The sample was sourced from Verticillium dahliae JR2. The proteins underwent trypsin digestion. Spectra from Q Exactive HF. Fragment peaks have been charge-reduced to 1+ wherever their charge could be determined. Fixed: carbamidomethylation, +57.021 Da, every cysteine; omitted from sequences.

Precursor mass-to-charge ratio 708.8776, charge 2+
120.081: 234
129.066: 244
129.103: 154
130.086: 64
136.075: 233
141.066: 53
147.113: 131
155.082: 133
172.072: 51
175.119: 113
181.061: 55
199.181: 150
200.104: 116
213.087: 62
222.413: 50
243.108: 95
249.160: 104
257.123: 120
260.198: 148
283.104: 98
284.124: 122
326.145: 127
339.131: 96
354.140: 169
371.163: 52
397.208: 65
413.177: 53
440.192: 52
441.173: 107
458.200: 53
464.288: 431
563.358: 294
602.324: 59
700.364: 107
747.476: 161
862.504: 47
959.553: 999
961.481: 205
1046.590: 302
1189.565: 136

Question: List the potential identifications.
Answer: AGAGNSPDAIVGFIK
Est. probability: 99%
Competing matches: nothing close

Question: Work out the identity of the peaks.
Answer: [(147.113, "y1+"), (260.198, "y2+"), (464.288, "y4+"), (563.358, "y5+"), (747.476, "y7+"), (862.504, "y8+"), (959.553, "y9+"), (1046.590, "y10+"), (129.066, "b2+"), (200.104, "b3+"), (257.123, "b4+"), (371.163, "b5+"), (458.200, "b6+"), (129.103, "y1-H2O+"), (130.086, "y1-NH3+"), (354.140, "b5-NH3+"), (440.192, "b6-H2O+"), (441.173, "b6-NH3+"), (700.364, "precursor-NH3++"), (172.072, "GN internal"), (213.087, "PD internal"), (243.108, "AGN internal"), (284.124, "PDA internal"), (397.208, "PDAI internal"), (120.081, "immonium F")]

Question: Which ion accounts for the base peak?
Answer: Peak m/z 959.553 -> y9+: the last 9 residues (PDAIVGFIK), charge 1+.

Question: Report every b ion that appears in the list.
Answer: b2, b3, b4, b5 and b6.

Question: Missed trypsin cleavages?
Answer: No, none.

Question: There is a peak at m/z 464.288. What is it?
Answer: m/z 464.288: y4+, the last 4 residues (GFIK), charge 1+.